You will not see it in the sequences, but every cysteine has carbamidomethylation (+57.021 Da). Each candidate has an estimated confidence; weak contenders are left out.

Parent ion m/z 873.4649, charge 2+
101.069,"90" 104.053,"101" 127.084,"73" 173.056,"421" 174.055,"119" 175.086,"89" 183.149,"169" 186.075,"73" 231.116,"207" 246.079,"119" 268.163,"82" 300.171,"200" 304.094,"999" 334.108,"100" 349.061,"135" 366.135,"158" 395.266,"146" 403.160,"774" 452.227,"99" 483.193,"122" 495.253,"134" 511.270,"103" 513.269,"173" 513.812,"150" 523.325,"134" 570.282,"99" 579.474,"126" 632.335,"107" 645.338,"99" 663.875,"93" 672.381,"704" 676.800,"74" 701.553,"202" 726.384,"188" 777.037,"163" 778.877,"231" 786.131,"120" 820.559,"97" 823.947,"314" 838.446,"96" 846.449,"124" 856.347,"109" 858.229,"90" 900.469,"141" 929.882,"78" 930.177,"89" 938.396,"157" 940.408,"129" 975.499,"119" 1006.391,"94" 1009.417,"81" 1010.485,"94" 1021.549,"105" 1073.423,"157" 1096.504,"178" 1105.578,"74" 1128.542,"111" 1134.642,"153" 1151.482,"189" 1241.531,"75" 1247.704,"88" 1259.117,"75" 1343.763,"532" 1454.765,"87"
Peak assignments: nothing assigned
Match: unknown
Observed mass: 1744.915 Da

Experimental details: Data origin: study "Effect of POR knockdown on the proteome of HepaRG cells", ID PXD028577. The sample derives from Homo sapiens. Proteins were digested with trypsin. Acquired on 6550 iFunnel Q-TOF LC/MS.